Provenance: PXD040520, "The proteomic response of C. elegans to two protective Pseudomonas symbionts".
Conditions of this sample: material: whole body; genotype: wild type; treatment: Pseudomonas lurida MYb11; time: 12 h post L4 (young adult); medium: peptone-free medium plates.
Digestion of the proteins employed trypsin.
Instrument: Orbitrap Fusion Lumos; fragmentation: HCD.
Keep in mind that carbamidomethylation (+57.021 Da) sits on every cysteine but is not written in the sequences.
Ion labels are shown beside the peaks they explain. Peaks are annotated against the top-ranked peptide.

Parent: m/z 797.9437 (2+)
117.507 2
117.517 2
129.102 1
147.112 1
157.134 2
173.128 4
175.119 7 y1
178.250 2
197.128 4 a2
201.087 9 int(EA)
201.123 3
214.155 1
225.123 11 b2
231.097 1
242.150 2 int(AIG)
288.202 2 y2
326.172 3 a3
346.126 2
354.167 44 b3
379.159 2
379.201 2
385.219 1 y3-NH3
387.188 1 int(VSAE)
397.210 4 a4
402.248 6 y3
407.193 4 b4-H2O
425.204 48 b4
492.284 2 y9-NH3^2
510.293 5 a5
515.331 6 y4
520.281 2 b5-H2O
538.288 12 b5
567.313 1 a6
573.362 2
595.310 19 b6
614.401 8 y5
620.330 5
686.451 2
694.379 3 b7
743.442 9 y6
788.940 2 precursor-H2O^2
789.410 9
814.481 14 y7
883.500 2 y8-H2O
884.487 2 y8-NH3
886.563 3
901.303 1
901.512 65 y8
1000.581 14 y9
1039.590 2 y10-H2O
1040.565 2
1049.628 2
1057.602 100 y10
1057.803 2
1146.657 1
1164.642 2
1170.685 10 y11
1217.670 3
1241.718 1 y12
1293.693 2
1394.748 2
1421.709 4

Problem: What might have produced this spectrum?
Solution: [Gln->pyro-Glu]-QLEAIGVSAEVINLR, 99%